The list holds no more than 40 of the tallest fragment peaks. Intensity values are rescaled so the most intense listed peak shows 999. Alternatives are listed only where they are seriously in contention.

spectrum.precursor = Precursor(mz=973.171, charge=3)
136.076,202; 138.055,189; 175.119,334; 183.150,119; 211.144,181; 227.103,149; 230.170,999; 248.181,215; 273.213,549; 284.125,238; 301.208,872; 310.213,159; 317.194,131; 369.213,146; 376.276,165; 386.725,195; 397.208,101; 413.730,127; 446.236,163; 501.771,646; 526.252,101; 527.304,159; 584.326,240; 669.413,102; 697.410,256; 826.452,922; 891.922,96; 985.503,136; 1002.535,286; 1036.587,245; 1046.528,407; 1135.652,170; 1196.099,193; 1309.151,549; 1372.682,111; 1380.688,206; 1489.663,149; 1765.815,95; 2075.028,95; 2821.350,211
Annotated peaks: y1 175.119, y3 317.194, y4 446.236, y7++ 386.725, y9 1002.535, y9++ 501.771, y15++ 891.922, y18++ 1046.528, y21++ 1196.099, y23++ 1309.151, b1 301.208, b3 527.304, b4 584.326, b5 697.410, b6 826.452, b8 1036.587, b9 1135.652, y9-NH3 985.503, y13-NH3 1489.663, y15-NH3 1765.815, y18-NH3 2075.028, a1 273.213, a5 669.413, internal PL-CO 183.150, internal PL 211.144, internal PE 227.103, internal PEG 284.125, internal PLV 310.213, internal PEGI 397.208, internal PEGIE 526.252, imm. Y 136.076, tag ion 230.170
Candidate: (+229.16)-APEGIEPLVYLC(+57.02)QTDTEAVREAAR (99%)
Elemental formula: C123[13C]4H206N33[15N]O42S
Monoisotopic mass: 2916.4854 Da
Explained intensity: 87%
From protein: Rho family-interacting cell polarization regulator 1 (RIPOR1, Q6ZS17)
Protein positions: 1162-1185
Organism: Homo sapiens
Measured neutral mass: 2916.491 Da
Order not shown by the fragments: P2-E3, P7-L8, Y10-D15, T16-E17, A18-R20

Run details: The origin of the sample is Homo sapiens. Sample conditions: material: lung tissue; clinical group: never-smoker lung adenocarcinoma without EGFR or ALK alteration; extract: tryptic peptides, high-pH reversed-phase fraction, global proteome; fraction: 7. Protease for the digest: trypsin. Mass spectrometer Q Exactive, fragmentation HCD.